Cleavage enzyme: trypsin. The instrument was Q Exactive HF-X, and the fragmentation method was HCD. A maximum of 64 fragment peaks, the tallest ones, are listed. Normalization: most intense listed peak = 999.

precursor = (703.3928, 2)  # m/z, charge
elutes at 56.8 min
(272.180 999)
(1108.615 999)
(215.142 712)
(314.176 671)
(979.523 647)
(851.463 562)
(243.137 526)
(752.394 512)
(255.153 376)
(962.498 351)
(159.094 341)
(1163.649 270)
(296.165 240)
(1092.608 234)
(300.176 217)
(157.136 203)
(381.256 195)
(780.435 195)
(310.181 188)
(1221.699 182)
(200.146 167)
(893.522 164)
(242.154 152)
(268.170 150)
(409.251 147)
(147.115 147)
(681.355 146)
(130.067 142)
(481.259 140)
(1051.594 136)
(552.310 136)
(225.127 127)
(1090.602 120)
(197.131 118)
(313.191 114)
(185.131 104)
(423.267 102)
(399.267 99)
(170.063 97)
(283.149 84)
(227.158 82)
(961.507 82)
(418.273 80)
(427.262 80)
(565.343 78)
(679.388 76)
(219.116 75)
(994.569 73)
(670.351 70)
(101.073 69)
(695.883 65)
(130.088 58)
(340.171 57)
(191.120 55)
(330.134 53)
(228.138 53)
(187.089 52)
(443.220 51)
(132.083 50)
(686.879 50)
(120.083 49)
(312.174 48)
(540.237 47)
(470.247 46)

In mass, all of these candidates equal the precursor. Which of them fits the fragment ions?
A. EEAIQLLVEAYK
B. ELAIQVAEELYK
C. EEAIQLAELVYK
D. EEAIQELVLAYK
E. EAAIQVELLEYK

Option: B; peptide: ELAIQVAEELYK.

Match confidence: almost certain, 99%
Ion assignments:
101.073	immonium Q
130.088	y1-NH3
147.115	y1
157.136	int(LA-CO)
185.131	int(LA)
215.142	a2
225.127	b2-H2O
228.138	int(QV)
242.154	int(IQ)
243.137	b2
296.165	b3-H2O
310.181	y2
313.191	int(AIQ)
314.176	b3
330.134	int(AEE)
399.267	a4
409.251	b4-H2O
423.267	y3
427.262	b4
443.220	int(AEEL)
481.259	y8-H2O++
552.310	y4
681.355	y5
752.394	y6
851.463	y7
961.507	y8-H2O
962.498	y8-NH3
979.523	y8
1092.608	y9
1163.649	y10